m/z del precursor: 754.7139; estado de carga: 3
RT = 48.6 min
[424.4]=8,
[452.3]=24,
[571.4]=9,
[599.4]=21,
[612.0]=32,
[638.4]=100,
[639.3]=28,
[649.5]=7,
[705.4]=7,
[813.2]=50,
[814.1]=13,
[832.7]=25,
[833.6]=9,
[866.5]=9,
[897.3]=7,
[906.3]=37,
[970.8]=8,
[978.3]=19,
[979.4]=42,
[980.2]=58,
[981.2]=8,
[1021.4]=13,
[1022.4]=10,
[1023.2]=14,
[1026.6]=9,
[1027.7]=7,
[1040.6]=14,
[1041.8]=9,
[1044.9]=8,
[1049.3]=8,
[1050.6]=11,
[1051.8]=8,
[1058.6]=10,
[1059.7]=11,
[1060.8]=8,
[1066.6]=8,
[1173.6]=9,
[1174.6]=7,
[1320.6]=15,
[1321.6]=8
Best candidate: (+304.21)-FFPASADRTVIDYNGER
Match confidence: 99%
Competing matches: none close
Mods: an iTRAQ 8-plex tag on the N-terminus; Calculated mass: 2261.1383 Da; Error: -8.2 ppm; Bond coverage: 9 of 16; Order not fixed by the main ion series: P3-D7, I11-D12, Y13-G15
Fragment matches: 638.4 is y(5), 866.5 is y(7) +ID, 1066.6 is y(9) +TV, 612.0 is y(10)(2+) +R, 832.7 is y(15)(2+), 906.3 is y(16)(2+) +F, 452.3 is b(1) +(+304.21)-F, 599.4 is b(2) +F, 1040.6 is b(7), 649.5 is b(9)(2+) +RT, 813.2 is b(12)(2+) +VID, 980.2 is b(15)(2+) +YNG, 1044.9 is b(16)(2+) +E, 1320.6 is y(11)-NH3, 424.4 is a(1), 571.4 is a(2), 639.3 is y(5) M+1, 1041.8 is b(7) M+1, 1321.6 is y(11)-NH3 M+1

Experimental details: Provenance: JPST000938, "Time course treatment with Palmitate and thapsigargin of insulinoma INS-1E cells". In terms of species, the sample is from Rattus rattus. Sample conditions: material: INS-1E insulinoma cells; strain: INS-1E. Proteins were digested with trypsin. Instrument used: LTQ Orbitrap Velos. Fragmentation used: CID. Fragment tolerance: 0.5 m/z.